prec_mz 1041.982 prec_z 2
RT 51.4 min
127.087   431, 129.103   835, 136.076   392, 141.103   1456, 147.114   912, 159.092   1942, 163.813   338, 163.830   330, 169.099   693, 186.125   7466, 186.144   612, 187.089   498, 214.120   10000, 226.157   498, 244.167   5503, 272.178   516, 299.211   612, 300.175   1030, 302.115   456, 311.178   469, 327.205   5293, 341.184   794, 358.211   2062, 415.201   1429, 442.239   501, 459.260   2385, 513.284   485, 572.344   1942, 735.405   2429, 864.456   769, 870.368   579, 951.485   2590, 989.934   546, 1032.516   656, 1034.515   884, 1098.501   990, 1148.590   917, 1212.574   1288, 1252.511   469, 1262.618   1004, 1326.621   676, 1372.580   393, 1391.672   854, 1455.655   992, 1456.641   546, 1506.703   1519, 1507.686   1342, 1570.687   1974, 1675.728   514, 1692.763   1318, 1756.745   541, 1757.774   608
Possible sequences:
#1 NVLWDENNM(+15.99)SEYLTNPK, very high
Mods: oxidation on M9 | Chemical formula: C90H135N23O32S | Calculated monoisotopic mass: 2081.9364 Da | Explained intensity: 80% | Backbone bonds with an ion: 14 of 16 | Taxon: Saccharomyces cerevisiae | Order not fixed by the main ion series: N1-V2, N8-M9
Explained peaks:
m/z 147.114: y1
m/z 244.167: y2
m/z 358.211: y3
m/z 459.260: y4
m/z 572.344: y5
m/z 735.405: y6
m/z 864.456: y7
m/z 951.485: y8
m/z 1212.574: y10
m/z 1326.621: y11
m/z 1455.655: y12
m/z 1570.687: y13
m/z 1756.745: y14
m/z 214.120: b2
m/z 327.205: b3
m/z 513.284: b4
m/z 129.103: y1-18
m/z 226.157: y2-18
m/z 341.184: y3-17
m/z 442.239: y4-17
m/z 1262.618: y11-64
m/z 1692.763: y14-64
m/z 870.368: y14-17(2+)
m/z 186.125: a2
m/z 299.211: a3
m/z 272.178: int. LW-28
m/z 300.175: int. LW
m/z 302.115: int. WD
m/z 415.201: int. LWD
m/z 136.076: imm. Y
m/z 159.092: imm. W

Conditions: Sample from Saccharomyces cerevisiae. The sample: material: mitochondria; genotype: fmp40 deletion; method: Orbitrap Exploris 480, DDA positive mode. Proteolysis: trypsin. Fragment ions were generated by HCD.